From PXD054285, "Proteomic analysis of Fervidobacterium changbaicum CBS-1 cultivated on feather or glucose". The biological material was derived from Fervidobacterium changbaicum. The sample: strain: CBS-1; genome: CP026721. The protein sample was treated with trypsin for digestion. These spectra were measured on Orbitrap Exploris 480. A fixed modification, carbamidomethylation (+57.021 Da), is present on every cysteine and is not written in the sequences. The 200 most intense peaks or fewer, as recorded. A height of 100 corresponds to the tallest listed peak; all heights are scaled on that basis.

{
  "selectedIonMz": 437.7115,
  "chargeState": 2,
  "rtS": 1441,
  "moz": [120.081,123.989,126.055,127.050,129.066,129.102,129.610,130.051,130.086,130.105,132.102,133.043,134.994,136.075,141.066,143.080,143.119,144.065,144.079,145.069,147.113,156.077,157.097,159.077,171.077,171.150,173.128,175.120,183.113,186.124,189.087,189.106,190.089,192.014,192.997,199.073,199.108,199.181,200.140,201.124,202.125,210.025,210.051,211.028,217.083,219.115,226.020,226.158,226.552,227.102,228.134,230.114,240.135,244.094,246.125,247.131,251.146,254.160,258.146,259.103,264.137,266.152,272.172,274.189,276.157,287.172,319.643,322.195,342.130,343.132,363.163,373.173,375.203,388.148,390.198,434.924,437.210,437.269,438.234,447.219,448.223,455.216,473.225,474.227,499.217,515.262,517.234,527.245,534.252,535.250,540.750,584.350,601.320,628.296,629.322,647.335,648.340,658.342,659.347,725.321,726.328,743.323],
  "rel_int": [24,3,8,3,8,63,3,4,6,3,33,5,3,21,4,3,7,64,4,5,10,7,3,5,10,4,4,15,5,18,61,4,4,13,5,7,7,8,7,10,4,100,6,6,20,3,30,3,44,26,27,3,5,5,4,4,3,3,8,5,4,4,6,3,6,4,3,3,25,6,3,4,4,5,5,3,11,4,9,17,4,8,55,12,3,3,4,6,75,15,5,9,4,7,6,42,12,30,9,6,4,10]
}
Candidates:
- DTGKPEDL [0.95]
PTMs: none
Chemical formula: C36H59N9O16
Theoretical neutral mass: 873.4080 Da
Error: +0.5 ppm
Explained intensity: 24%
Bond coverage: 5 of 7
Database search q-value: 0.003
Protein: Glucose-1-phosphate thymidylyltransferase (CBS1_06870, A0ABX5QT57)
Position in protein: 221-228
Measured neutral mass: 873.408 Da
Cleavage: one end was not made by the enzyme
Residues the ladder does not order: D1-T2, P5-E6
Ions assigned: a2 at 189.087 | y4 at 473.225 | y1 at 132.102 | y6 at 658.342 | PED internal at 342.130 | b2 at 217.083 | y4+i at 474.227 | b7 at 743.323 | y6+i at 659.347 | y4-18 at 455.216 | b2-18 at 199.073 | b6 at 628.296 | PED internal+i at 343.132 | y2 at 247.131 | y5 at 601.320 | a2+i at 190.089 | TGK internal at 287.172 | b7-18^2 at 363.163